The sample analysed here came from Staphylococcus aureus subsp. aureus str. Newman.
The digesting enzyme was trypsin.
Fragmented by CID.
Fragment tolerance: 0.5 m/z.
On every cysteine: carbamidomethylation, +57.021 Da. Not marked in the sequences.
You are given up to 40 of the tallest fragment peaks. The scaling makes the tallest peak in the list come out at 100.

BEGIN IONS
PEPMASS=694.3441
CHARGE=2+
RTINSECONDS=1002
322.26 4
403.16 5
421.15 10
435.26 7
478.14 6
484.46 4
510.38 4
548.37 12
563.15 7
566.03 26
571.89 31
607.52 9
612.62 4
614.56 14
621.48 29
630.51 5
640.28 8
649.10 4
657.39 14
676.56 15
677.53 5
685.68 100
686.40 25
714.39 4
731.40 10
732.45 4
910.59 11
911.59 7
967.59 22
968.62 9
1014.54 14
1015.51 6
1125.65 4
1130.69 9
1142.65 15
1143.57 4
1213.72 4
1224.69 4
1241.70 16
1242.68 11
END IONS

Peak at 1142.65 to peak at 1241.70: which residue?
A gap of 99.05 fits valine (V), residue mass 99.07.

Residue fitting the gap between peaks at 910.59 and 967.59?
Taking the difference yields 57.00, in agreement with glycine (G), residue mass 57.02.

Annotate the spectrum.
  403.16 b3-H2O
  421.15 b3
  478.14 b4
  484.46 y9^2+
  566.03 y10^2+
  571.89 b10^2+
  614.56 y11^2+
  621.48 b11^2+
  657.39 y6
  685.68 precursor-H2O^2+
  714.39 b6-NH3
  731.40 b6
  732.45 b6 isotope
  910.59 y8
  911.59 y8 isotope
  967.59 y9
  968.62 y9 isotope
  1014.54 b9
  1015.51 b9 isotope
  1125.65 b10-NH3
  1130.69 y10
  1142.65 b10
  1143.57 b10 isotope
  1213.72 a11
  1224.69 b11-NH3
  1241.70 b11
  1242.68 b11 isotope

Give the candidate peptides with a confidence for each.
CPYGPRPGEQVK
ID confidence: confident, 99%

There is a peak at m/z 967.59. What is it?
That's y9 at m/z 967.59, in other words the last 9 residues (GPRPGEQVK), charge 1+.

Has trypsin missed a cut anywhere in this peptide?
Zero missed sites.